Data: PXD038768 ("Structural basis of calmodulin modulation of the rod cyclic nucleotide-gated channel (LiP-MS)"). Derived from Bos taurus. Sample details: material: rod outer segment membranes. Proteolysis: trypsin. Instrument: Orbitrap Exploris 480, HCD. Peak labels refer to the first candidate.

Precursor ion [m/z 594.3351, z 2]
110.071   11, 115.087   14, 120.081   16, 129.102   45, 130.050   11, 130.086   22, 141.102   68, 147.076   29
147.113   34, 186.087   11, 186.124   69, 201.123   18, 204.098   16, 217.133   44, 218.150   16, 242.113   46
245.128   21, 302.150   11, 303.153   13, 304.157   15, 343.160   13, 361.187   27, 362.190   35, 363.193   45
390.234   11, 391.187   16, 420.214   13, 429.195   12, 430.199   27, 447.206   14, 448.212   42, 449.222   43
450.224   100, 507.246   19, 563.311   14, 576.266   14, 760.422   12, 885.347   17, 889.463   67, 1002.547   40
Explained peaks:
- y1 +K, 147.113
- y2 +A, 218.150
- y4 +TA, 390.234
- y7 +QEL, 760.422
- y8 +E, 889.463
- y9 +I, 1002.547
- b1 +[+57.0215]-K, 186.124
- y1-H2O, 129.102
- y1-NH3, 130.086
- y2-NH3, 201.123
ID: [+57.0215]-KIEQELTAAK
Conf.: tentative, 60%
Other contenders: K[+57.0215]IEQELTAAK [speculative, 30%]
The site of the modification is ambiguous.
From protein: CHMP4B protein (CHMP4B, Q08E32)
Position in protein: 46-55
Taxon: Bos taurus
Precursor neutral mass: 1186.656 Da